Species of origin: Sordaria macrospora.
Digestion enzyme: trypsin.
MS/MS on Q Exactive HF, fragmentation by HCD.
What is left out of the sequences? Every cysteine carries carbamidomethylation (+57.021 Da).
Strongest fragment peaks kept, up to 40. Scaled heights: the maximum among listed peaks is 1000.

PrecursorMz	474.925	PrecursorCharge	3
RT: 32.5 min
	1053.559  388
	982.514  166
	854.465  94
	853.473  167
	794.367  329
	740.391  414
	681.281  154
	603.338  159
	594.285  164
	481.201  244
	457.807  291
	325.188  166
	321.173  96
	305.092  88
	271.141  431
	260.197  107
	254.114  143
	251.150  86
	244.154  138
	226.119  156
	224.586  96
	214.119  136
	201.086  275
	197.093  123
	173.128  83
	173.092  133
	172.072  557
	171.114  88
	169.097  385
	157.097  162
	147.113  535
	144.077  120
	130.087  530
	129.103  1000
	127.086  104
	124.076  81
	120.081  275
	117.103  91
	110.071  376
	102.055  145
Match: VNGVAELHS(fo)DLIK, 85%
Modifications: formylation on S9; Elemental formula: C62H103N17O21; Explained intensity: 52%; Backbone bonds with an ion: 9 of 12; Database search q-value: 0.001; Protein: Alpha-1,4 glucan phosphorylase (SMACR_09126, A0A8S8ZGG3); Position in protein: 502-514; Species: Sordaria macrospora; Order not fixed by the main ion series: V1-N2, S9-L11
Labelled peaks:
129.103 → y1-H2O
147.113 → y1
130.087 → y1-NH3
271.141 → b3
740.391 → y6
1053.559 → y9
110.071 → immonium H
853.473 → y7
982.514 → y8
603.338 → y5
102.055 → immonium E
254.114 → b3-NH3
214.119 → b2
197.093 → b2-NH3
260.197 → y2